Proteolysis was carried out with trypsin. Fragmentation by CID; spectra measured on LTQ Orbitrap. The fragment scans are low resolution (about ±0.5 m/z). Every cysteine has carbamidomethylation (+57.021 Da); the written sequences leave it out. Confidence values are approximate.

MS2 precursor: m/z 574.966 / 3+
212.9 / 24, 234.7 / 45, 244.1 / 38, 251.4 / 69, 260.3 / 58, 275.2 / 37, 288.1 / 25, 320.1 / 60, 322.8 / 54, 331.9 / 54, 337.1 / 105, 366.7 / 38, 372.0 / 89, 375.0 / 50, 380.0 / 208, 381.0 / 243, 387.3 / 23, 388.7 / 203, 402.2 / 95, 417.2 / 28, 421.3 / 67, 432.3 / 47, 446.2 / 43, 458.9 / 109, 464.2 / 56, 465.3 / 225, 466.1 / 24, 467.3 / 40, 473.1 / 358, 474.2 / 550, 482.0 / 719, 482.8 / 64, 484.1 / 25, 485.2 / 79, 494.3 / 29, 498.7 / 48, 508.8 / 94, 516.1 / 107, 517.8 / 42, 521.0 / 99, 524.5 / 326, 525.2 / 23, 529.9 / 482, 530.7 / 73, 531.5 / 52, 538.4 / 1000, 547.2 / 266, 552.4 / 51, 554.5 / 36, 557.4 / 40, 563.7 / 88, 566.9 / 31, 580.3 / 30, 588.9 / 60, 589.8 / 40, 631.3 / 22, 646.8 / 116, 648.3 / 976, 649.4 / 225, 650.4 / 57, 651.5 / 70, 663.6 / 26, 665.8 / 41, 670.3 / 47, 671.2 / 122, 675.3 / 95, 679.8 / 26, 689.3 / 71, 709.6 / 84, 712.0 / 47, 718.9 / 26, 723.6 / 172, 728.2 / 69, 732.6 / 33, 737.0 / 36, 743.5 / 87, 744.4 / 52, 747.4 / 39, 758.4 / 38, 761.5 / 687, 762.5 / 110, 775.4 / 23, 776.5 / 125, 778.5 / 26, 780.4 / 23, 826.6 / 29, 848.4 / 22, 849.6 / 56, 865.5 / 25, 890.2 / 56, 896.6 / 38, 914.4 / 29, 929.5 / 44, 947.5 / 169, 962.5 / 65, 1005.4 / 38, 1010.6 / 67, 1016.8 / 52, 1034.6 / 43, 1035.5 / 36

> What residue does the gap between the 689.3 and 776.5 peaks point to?
Between the peaks lies a gap of 87.2, matching serine (S), for which the residue mass is 87.0.

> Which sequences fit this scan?
#1 LHNPNLSWLTDGDLK [very high, 99%]

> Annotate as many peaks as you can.
y2 260.3; b7-H2O++ 380.0; b7++ 388.7; y4 432.3; y8-H2O++ 465.3; y8++ 474.2; b8++ 482.0; y9-H2O++ 508.8; b9++ 538.4; y5 547.2; b11++ 646.8; y6 648.3; y6 iso1 649.4; b12++ 675.3; b6 689.3; b13-H2O++ 723.6; y7 761.5; y7 iso1 762.5; b7 776.5; y8 947.5; b8 962.5; y9 1034.6